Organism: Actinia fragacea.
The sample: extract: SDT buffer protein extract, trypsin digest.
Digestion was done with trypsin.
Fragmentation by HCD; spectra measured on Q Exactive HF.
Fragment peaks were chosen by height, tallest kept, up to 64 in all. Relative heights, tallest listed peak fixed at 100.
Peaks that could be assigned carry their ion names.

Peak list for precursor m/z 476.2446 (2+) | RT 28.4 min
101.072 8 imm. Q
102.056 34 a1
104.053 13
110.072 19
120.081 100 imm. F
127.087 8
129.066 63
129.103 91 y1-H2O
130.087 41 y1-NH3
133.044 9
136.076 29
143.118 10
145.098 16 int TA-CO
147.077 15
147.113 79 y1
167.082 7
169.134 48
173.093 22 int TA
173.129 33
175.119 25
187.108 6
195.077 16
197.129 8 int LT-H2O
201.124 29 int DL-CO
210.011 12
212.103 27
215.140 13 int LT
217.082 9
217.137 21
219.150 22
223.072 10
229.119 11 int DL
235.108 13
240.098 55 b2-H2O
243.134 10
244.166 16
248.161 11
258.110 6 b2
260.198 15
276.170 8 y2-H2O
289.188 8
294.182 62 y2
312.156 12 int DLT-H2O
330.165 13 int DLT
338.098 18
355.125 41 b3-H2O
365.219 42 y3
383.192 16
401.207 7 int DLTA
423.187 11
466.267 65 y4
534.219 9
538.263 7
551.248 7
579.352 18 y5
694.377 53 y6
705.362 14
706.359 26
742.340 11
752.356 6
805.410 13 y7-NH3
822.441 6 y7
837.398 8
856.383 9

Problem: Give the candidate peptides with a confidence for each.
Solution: EQDLTAFK (prob. 99%)

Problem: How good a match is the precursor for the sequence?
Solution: m/z calculated: 476.2427. Resulting error: +3.9 ppm.

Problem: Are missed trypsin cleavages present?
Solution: No missed cleavages.

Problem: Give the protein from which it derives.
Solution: Prefoldin subunit 2-like (LOC116291825, A0A6P8HEP8, Actinia tenebrosa), residues 107 to 114.